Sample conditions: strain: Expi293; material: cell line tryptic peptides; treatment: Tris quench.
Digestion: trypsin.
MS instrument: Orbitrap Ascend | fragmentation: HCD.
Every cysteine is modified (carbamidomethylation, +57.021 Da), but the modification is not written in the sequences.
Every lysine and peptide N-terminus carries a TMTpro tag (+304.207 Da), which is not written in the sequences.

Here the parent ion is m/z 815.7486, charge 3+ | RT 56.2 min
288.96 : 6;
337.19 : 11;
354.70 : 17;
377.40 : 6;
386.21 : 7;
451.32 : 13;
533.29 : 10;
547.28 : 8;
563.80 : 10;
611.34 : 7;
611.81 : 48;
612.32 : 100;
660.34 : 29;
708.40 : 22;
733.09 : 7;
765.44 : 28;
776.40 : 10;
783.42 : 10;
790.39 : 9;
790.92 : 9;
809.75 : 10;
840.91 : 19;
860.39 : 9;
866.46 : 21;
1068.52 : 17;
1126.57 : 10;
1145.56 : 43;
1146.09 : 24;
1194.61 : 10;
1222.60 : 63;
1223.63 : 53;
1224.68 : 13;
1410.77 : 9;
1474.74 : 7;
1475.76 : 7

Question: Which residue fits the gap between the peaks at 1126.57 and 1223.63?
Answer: Subtraction gives 97.06, which matches the residue mass of proline (P) (97.05).

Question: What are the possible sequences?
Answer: RPDFCLEPPYTGPCK
Probability: 99%

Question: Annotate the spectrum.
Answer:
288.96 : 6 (?);
337.19 : 11 (b3(2+));
354.70 : 17 (y3(2+));
377.40 : 6 (?);
386.21 : 7 (?);
451.32 : 13 (y1);
533.29 : 10 (?);
547.28 : 8 (b6(2+));
563.80 : 10 (y7(2+));
611.34 : 7 (y2);
611.81 : 48 (b7(2+));
612.32 : 100 (y8(2+));
660.34 : 29 (b8(2+));
708.40 : 22 (y3);
733.09 : 7 (?);
765.44 : 28 (y4);
776.40 : 10 (?);
783.42 : 10 (?);
790.39 : 9 (b10(2+));
790.92 : 9 (?);
809.75 : 10 (p-H2O(3+));
840.91 : 19 (b11(2+));
860.39 : 9 (?);
866.46 : 21 (y5);
1068.52 : 17 (?);
1126.57 : 10 (y7);
1145.56 : 43 (?);
1146.09 : 24 (?);
1194.61 : 10 (a7);
1222.60 : 63 (b7);
1223.63 : 53 (y8);
1224.68 : 13 (?);
1410.77 : 9 (?);
1474.74 : 7 (?);
1475.76 : 7 (?)